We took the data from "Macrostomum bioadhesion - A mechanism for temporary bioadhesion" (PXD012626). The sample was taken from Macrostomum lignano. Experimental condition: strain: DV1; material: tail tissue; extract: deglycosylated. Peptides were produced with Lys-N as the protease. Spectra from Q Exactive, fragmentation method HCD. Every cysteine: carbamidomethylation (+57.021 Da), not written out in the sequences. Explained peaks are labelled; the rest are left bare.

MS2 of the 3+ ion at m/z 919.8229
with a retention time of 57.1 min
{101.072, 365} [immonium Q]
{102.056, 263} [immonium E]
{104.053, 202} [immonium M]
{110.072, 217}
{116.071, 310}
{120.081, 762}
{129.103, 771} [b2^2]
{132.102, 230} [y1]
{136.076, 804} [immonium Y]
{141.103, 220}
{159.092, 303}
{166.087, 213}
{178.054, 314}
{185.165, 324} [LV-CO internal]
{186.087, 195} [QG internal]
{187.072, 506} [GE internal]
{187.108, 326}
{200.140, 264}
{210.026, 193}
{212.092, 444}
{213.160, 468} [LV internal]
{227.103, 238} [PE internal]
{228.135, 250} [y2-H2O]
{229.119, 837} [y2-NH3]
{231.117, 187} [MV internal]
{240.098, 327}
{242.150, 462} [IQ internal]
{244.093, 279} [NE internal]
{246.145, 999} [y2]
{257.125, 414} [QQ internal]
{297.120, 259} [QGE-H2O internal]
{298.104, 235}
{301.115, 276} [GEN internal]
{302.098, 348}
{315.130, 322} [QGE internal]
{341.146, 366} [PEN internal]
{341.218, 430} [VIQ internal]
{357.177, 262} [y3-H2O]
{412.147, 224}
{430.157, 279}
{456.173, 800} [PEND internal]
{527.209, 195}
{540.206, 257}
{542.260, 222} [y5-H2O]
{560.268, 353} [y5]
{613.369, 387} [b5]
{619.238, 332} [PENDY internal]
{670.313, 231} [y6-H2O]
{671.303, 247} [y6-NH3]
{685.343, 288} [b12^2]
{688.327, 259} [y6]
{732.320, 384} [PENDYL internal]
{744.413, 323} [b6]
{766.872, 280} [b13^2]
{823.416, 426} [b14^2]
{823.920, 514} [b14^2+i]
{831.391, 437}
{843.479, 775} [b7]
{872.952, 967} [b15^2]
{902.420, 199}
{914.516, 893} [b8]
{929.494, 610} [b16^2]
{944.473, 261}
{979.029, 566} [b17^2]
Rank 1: KKNEIMVAPENDYLVIVIQQGENL (99%)
Chemical formula: C122H201N31O39S; Error: +1.8 ppm; Matched intensity: 75%; Source protein: Dynein light chain roadblock (BOX15_Mlig005159g1, A0A267G903); Residues: 74-97; Neutral mass: 2756.447 Da; Residues whose order the peaks leave open: N3-I5, P9-D12, Q20-E22